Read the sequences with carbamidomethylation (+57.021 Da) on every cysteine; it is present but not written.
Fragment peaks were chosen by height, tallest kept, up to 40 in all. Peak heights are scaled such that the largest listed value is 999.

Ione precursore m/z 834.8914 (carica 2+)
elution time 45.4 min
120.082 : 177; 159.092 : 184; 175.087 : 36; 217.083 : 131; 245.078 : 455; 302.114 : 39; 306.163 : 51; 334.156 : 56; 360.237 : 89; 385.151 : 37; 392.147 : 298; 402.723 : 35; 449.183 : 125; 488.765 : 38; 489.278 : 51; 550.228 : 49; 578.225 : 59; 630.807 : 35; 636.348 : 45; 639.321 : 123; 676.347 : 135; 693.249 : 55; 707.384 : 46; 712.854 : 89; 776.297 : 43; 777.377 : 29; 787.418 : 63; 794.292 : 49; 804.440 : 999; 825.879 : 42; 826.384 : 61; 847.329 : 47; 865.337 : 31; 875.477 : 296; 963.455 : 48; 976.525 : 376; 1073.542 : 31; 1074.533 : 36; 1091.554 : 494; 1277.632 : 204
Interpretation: DEFWDTAPAFEGRK
Match probability: 0.99
Chemical formula: C76H105N19O24 | Theoretical neutral mass: 1667.7580 Da | Observed mass: 1667.768 Da
Explained peaks: y7+ at 804.440, y10+ at 1091.554, b2+ at 245.078, y9+ at 976.525, b3+ at 392.147, y8+ at 875.477, y11+ at 1277.632, imm. W at 159.092, imm. F at 120.082, a2+ at 217.083, internal-FWD at 449.183, y11++ at 639.321, y3+ at 360.237, y12++ at 712.854, y7-NH3+ at 787.418, prec-NH3++ at 826.384, b4+ at 578.225, internal-FW at 334.156, b5+ at 693.249, y4+ at 489.278, internal-FW-CO at 306.163, a4+ at 550.228, b7-H2O+ at 847.329, y6+ at 707.384, y5+ at 636.348, b6-H2O+ at 776.297, prec-H2O++ at 825.879, internal-WD at 302.114, y9++ at 488.765, y10-NH3+ at 1074.533, y11-NH3++ at 630.807, y7++ at 402.723, y10-H2O+ at 1073.542, b7+ at 865.337, y13++ at 777.377

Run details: The sample was taken from Homo sapiens. The digesting enzyme was trypsin. For these spectra the fragmentation method was HCD.